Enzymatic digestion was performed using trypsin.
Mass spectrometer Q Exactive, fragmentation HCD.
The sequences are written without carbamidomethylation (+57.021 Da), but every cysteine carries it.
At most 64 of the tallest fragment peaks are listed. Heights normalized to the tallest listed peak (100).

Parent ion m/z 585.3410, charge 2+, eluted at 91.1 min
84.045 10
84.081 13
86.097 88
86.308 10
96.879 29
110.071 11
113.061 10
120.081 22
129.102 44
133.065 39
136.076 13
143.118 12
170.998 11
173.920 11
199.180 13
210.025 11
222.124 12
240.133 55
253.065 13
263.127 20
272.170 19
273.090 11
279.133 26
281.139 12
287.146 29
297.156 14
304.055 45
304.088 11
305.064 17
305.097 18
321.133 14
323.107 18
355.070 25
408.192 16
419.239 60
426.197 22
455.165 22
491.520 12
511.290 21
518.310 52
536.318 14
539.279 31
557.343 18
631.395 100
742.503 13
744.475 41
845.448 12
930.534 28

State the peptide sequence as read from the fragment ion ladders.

The 2+ precursor ion, m/z 585.3410, has neutral mass 1168.667 Da.

For the y series, read from the C-terminus and start from water plus a proton (19.018):
y2 272.170: +253.152 = a mass that would fit P + R
y3 419.239: +147.069 = F
y4 518.310: +99.071 = V
y5 631.395: +113.085 = L/I
y6 744.475: +113.080 = L/I
y8 930.534: +186.059 = a mass that would fit A + D, or E + G
The gap from the last y ion to the whole peptide (MH+) is 239.14, which corresponds to a stretch that the mass alone does not identify

b series, reading in from the N-terminus, initial value a proton (1.007):
b? 240.133: +239.126 = a stretch that the mass alone does not identify
b? 297.156: +57.023 = G
b? 426.197: +129.041 = E
b? 539.279: +113.082 = L/I

So far the sequence reads (239.126 Da)GELLVF(253.152 Da), with masses in place of the unread parts. I and L are not distinguished.

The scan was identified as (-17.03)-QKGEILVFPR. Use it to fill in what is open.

239.126 Da is (-17.03)-QK, whose residues add up to 239.127.
253.152 Da is PR, whose residues add up to 253.154.
Total: 1168.660 Da calculated, 1168.667 Da from the precursor.

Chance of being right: 0.99
Matched peaks:
  84.045 a1
  84.081 immonium K-NH3
  86.097 immonium L/I
  120.081 immonium F
  222.124 b2-H2O
  240.133 b2
  272.170 y2
  297.156 b3
  419.239 y3
  426.197 b4
  511.290 a5
  518.310 y4
  539.279 b5
  631.395 y5
  744.475 y6
  930.534 y8